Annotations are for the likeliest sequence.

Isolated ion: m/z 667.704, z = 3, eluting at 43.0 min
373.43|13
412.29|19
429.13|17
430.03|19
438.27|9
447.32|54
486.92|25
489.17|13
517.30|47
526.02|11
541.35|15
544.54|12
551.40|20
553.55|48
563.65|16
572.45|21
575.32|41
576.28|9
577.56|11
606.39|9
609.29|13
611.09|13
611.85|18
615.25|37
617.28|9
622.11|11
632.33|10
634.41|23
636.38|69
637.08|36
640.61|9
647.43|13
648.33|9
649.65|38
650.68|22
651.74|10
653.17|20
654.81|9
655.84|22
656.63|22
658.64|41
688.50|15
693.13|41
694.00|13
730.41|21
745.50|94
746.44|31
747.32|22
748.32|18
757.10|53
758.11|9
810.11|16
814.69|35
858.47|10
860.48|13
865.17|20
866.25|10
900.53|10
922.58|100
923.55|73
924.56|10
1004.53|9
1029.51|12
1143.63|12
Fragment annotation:
- y7++, 373.43
- y4+, 447.32
- y9++, 486.92
- b5+, 489.17
- y10++, 551.40
- b11++, 572.45
- y5+, 575.32
- y5+ iso1, 576.28
- y17+++, 615.25
- b6+, 617.28
- y12++, 636.38
- y6+, 688.50
- y13++, 693.13
- b7+, 730.41
- y7+, 745.50
- y7+ iso1, 746.44
- y14++, 757.10
- y15++, 814.69
- y8+, 858.47
- y16++, 865.17
- b9+, 900.53
- b10+, 1029.51
- b11+, 1143.63
Possible identities: {"TGNTDKLGLENIGLKANSR": "99%"}
Mods: none
Formula: C83H145N27O30
Share of listed intensity explained: 44%
Bonds covered: 13 of 18
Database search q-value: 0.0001

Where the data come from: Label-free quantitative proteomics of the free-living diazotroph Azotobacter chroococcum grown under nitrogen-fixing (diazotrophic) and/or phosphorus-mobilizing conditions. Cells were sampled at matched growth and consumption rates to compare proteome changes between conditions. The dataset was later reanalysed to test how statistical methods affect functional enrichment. Recorded for this sample: organism: Azotobacter chroococcum; strain: NCIMB 8003; material: cells. Cleavage enzyme: trypsin. The fragmentation method was CID, and the measurements were made on Orbitrap Fusion. Fragments were measured at unit resolution, so match them within 0.5 m/z.